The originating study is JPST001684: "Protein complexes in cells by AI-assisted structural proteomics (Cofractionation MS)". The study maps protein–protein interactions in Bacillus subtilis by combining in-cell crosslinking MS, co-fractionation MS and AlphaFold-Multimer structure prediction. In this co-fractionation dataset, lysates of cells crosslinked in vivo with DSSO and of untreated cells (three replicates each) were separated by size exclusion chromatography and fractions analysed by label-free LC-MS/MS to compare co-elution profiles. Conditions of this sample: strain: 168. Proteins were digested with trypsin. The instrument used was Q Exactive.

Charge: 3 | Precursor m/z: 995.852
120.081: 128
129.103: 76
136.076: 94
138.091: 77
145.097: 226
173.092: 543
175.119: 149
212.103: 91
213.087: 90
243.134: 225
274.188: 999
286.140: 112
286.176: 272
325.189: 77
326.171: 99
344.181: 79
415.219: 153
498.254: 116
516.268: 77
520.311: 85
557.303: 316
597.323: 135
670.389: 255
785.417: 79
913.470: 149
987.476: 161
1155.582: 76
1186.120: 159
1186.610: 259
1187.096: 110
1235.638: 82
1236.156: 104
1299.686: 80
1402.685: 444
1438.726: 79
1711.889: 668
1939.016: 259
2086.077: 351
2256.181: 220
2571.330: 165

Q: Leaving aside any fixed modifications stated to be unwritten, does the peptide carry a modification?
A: No, none.

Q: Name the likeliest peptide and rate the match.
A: TALETVDGLFLNPLVGETKSDDIPADVR
Chance of being right: 99%
Other candidates: none

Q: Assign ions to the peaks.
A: 120.08: imm(F); 145.10: a2; 173.09: b2; 175.12: y1; 212.10: internal NP; 243.13: internal LE; 274.19: y2; 286.14: internal DGL; 286.18: b3; 325.19: internal LNP; 326.17: internal DIP; 344.18: internal LET; 415.22: b4; 498.25: b5-H2O; 516.27: b5; 557.30: y5; 597.32: b6-H2O; 670.39: y6; 785.42: y7; 913.47: y17(2+); 987.48: y9; 1186.12: y22(2+); 1235.64: y23(2+); 1402.69: y13; 1711.89: y16; 1939.02: y18; 2256.18: y21; 2571.33: y24

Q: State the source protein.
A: Sulfate adenylyltransferase (sat, O34764), residues 200 to 227.

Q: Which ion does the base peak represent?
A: mz=274.188; ion=y2; description=the last 2 residues (VR), charge 1+

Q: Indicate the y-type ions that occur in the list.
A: y1, y2, y5, y6, y7, y9, y13, y16, y17, y18, y21, y22, y23 and y24.